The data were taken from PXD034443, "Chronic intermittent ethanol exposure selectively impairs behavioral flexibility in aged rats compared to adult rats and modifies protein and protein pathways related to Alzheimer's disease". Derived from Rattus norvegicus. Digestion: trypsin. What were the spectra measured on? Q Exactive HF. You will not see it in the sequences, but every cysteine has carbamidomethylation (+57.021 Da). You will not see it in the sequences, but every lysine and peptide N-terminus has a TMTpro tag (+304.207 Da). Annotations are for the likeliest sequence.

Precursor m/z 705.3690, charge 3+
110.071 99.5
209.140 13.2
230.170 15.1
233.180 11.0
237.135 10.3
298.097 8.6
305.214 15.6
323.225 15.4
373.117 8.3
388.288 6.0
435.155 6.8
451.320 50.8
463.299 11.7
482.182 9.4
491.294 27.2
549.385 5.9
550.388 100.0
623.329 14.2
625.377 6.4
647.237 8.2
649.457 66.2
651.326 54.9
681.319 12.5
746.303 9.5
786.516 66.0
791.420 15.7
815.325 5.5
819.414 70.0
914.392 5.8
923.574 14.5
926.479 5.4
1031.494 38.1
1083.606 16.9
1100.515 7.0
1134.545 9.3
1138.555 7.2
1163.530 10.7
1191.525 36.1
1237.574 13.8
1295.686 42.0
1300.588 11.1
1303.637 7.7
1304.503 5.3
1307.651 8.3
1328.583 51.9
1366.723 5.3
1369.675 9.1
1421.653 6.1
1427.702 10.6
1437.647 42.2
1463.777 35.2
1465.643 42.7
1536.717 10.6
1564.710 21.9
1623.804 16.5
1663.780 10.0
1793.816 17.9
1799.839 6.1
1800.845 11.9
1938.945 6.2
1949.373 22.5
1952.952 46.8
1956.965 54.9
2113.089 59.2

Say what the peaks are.
451.32 y1+ | 550.39 y2+ | 649.46 y3+ | 786.52 y4+ | 923.57 y5+ | 1083.61 y6+ | 1295.69 y8+ | 1366.72 y9+ | 1463.78 y10+ | 1623.80 y11+ | 491.29 b1+ | 651.33 b2+ | 819.41 b4+ | 1031.49 b6+ | 1191.53 b7+ | 1328.58 b8+ | 1465.64 b9+ | 1564.71 b10+ | 1663.78 b11+ | 463.30 a1+ | 623.33 a2+ | 791.42 a4+ | 1163.53 a7+ | 1300.59 a8+ | 1437.65 a9+ | 1536.72 a10+ | 209.14 internal-HV-CO | 237.14 internal-HV | 298.10 internal-CH | 373.12 internal-PDC | 435.16 internal-CHH | 647.24 internal-PDCHH | 746.30 internal-PDCHHV | 110.07 imm(H) | 305.21 tag ion

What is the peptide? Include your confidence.
WCPAPDCHHVVK
Estimated confidence: 99%

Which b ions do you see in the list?
b1, b2, b4, b6, b7, b8, b9, b10 and b11.

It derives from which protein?
RBR-type E3 ubiquitin transferase (Arih1, A0A8I5ZSJ6), residues 273 to 284.

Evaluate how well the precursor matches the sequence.
Computed m/z 705.3688, giving +0.2 ppm error.